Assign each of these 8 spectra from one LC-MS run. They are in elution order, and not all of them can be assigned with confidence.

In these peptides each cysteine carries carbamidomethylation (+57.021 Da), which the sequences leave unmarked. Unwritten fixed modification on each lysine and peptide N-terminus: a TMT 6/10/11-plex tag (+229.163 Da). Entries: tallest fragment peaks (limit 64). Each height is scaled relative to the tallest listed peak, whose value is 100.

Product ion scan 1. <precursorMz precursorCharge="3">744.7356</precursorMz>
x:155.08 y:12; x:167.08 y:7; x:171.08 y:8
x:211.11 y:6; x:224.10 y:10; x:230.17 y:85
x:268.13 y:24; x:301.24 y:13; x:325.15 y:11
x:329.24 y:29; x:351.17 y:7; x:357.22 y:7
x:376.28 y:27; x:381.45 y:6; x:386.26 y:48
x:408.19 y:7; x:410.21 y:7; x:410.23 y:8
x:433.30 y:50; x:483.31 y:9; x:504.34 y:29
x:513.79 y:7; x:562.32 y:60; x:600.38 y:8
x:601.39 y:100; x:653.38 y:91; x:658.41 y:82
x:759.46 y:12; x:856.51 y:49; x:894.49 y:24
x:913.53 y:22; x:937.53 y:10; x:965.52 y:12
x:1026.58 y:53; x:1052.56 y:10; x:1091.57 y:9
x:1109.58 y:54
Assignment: VGPP(+15.99)GPSGASGPP(+15.99)GPTGPAGK
Certainty: 70%
Competing matches: something else (30%)
Peaks accounted for: y4 (601.39) | b5 (653.38) | tag ion (230.17) | y5 (658.41) | y10++ (562.32) | b11 (1109.58) | y9 (1026.58) | y2 (433.30) | y7 (856.51) | b2 (386.26) | b1 (329.24) | y3 (504.34) | y1 (376.28) | int(GPP(+15.99)) (268.13) | b8 (894.49) | y8 (913.53) | a1 (301.24) | y6 (759.46) | int(GP) (155.08) | b9 (965.52) | int(GPP(+15.99)G) (325.15) | a9 (937.53) | b10 (1052.56) | b3 (483.31) | b11-H2O (1091.57) | int(P(+15.99)G) (171.08) | y9++ (513.79) | int(PP(+15.99)) (211.11)

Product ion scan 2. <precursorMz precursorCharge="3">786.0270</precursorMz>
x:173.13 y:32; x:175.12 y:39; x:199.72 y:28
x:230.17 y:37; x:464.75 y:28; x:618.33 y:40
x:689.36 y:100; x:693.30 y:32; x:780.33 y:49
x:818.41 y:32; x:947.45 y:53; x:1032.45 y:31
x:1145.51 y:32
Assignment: MWAAEEESIQTASGACTER
Certainty: 65%
Competing matches: MWAAEEESLQTASGACTER (25%)
I/L variants: identical fragment masses.
Peaks accounted for for the first candidate: b4 (689.36) | b6 (947.45) | y7 (780.33) | b3 (618.33) | y1 (175.12) | tag ion (230.17) | b5 (818.41) | y6 (693.30) | b8-H2O (1145.51)

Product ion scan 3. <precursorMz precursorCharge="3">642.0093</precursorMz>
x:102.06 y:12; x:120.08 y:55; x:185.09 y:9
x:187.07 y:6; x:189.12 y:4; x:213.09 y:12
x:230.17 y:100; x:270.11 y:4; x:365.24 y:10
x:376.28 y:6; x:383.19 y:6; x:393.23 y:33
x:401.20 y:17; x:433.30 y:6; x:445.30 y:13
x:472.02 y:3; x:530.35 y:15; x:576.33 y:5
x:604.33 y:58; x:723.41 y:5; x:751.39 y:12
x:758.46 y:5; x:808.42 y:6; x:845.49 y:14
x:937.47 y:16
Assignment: YPNFGEAASKPDGL
Certainty: 99%
Intensity explained: 93%
Protein's organism: Danio rerio
Peaks accounted for: tag ion (230.17) | b3 (604.33) | F immonium (120.08) | b1 (393.23) | y4 (401.20) | b6 (937.47) | y6 (845.49) | int(SK) (445.30) | int(PD) (213.09) | b4 (751.39) | E immonium (102.06) | a1 (365.24) | int(PD-CO) (185.09) | y4-H2O (383.19) | b5 (808.42) | int(GE) (187.07) | a4 (723.41) | a3 (576.33) | y5 (758.46) | int(PDG) (270.11) | y2 (189.12)

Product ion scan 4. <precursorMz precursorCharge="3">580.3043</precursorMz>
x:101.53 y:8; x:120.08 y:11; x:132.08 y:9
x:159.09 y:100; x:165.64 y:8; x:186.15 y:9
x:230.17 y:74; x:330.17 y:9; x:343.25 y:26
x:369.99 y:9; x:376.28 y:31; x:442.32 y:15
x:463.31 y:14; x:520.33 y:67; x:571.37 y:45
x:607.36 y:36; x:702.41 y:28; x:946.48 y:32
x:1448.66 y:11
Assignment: LVEMEDWSGSK
Certainty: 99%
Intensity explained: 86%
Protein's organism: Danio rerio
Peaks accounted for: W immonium (159.09) | tag ion (230.17) | y3 (520.33) | b3 (571.37) | y4 (607.36) | b6 (946.48) | y1 (376.28) | b4 (702.41) | b1 (343.25) | b2 (442.32) | y2 (463.31)

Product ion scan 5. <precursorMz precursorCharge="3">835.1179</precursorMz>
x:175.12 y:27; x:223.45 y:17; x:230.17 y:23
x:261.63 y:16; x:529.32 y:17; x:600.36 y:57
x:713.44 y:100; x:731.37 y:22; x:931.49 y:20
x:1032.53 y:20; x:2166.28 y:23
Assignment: EGLALINGTQMITSLGAEAVER selected as M+1
Certainty: 85%
Competing matches: something else (15%)
Intensity explained: 84%
Protein's organism: Danio rerio
Peaks accounted for: b5 (713.44) | b4 (600.36) | y1 (175.12) | tag ion (230.17) | y7 (731.37) | y10 (1032.53) | y9 (931.49) | b3 (529.32)

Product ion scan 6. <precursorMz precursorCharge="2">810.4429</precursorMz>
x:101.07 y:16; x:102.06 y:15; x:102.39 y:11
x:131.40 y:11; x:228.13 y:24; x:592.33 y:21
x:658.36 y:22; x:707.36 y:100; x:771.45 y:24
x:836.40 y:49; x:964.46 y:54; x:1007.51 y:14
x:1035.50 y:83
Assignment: GFGTDEQAIINLL
Certainty: 90%
Intensity explained: 85%
Protein's organism: Danio rerio
Peaks accounted for: b5 (707.36) | b8 (1035.50) | b7 (964.46) | b6 (836.40) | int(IN) (228.13) | b4 (592.33) | Q immonium (101.07) | E immonium (102.06) | a8 (1007.51)

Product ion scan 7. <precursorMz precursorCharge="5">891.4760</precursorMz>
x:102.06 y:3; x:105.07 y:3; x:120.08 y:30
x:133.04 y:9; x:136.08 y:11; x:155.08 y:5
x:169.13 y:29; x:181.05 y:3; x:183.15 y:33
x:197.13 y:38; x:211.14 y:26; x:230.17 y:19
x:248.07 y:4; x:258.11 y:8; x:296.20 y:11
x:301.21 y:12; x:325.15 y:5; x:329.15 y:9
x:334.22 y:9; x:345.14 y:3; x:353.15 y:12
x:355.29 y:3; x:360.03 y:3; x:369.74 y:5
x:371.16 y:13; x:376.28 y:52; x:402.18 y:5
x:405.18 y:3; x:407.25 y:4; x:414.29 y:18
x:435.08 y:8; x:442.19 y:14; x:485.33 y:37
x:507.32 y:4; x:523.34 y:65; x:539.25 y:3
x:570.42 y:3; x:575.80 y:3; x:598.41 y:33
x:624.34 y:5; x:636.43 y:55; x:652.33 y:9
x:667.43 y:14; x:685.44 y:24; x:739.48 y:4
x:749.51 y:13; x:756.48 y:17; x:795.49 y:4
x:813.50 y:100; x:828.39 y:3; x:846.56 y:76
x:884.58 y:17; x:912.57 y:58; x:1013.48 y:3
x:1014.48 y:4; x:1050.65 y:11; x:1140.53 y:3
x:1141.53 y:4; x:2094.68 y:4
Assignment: AIAISAGVPVVPGTDAPISCLQEAQEFSNSYGFPIIFK selected as M+1
Certainty: 85%
Competing matches: something else (15%)
Intensity explained: 90%
Protein's organism: Danio rerio
Peaks accounted for: b7 (813.50) | y5 (846.56) | y2 (523.34) | b8 (912.57) | y3 (636.43) | y1 (376.28) | int(VP) (197.13) | b3 (485.33) | b4 (598.41) | int(PI-CO) (183.15) | F immonium (120.08) | int(VP-CO) (169.13) | int(PI) (211.14) | b5 (685.44) | tag ion (230.17) | b2 (414.29) | b6 (756.48) | a8 (884.58) | b5-H2O (667.43) | int(PGTDA) (442.19) | int(PGTD) (371.16) | y4 (749.51) | b1 (301.21) | int(VPV) (296.20) | Y immonium (136.08) | y7 (1050.65) | int(QEA) (329.15) | C(cam) immonium (133.04) | int(QE) (258.11) | int(CLQ) (402.18) | int(PG) (155.08) | b7-H2O (795.49) | int(SC) (248.07) | int(QEF) (405.18) | int(PGTDAP) (539.25) | a4 (570.42) | int(GTDA) (345.14) | E immonium (102.06)

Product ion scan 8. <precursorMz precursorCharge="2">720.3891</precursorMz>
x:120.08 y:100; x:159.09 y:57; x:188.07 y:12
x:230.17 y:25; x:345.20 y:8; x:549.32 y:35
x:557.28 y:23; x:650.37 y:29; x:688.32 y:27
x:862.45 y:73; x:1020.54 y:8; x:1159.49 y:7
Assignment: VGYTPDWIFL
Certainty: 65%
Competing matches: something else (35%)
Peaks accounted for: F immonium (120.08) | b6 (862.45) | W immonium (159.09) | b3 (549.32) | b4 (650.37) | tag ion (230.17)

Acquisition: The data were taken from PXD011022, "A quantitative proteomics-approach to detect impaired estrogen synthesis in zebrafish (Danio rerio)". The biological material was derived from Danio rerio. Experimental condition: material: liver; time: 21 days exposure. Protein cleavage by trypsin. Which instrument? Q Exactive.